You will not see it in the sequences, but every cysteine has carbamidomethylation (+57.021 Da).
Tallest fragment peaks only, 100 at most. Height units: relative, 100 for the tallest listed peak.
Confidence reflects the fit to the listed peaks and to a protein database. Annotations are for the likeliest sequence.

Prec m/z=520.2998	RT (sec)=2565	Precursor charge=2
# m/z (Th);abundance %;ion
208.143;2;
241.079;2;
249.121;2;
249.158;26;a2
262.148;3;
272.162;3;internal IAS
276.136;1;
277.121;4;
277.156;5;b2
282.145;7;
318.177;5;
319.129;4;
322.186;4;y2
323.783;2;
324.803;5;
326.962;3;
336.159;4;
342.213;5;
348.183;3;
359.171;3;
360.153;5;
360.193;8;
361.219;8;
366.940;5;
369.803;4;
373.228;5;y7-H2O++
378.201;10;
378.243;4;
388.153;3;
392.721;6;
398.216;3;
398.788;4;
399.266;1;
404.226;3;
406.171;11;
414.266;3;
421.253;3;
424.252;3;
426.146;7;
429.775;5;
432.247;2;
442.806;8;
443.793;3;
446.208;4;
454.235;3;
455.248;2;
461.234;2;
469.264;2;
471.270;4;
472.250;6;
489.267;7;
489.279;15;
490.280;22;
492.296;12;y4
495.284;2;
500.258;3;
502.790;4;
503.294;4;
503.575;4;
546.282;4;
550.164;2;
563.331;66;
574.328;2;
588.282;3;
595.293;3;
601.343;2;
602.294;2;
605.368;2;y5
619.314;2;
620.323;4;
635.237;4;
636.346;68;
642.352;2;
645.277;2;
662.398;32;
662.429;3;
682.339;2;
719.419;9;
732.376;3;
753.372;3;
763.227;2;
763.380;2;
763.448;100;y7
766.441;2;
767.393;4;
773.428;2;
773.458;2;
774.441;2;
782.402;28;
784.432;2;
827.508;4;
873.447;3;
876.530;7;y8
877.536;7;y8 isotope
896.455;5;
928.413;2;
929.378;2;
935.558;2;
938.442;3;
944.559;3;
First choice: YIASIGLFR [confident, 98%]
Molecular formula: C50H78N12O12
Matched intensity: 24%
Cleavages seen: 5 of 8
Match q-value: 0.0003
Residues the ladder does not order: A3-S4, G6-L7, F8-R9

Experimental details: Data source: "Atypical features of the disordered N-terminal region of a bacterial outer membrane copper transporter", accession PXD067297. The biological material was derived from Caulobacter vibrioides NA1000. Sample conditions: strain: NA1000; medium: PYE. Protein digestion was performed with trypsin. Instrument: timsTOF Pro.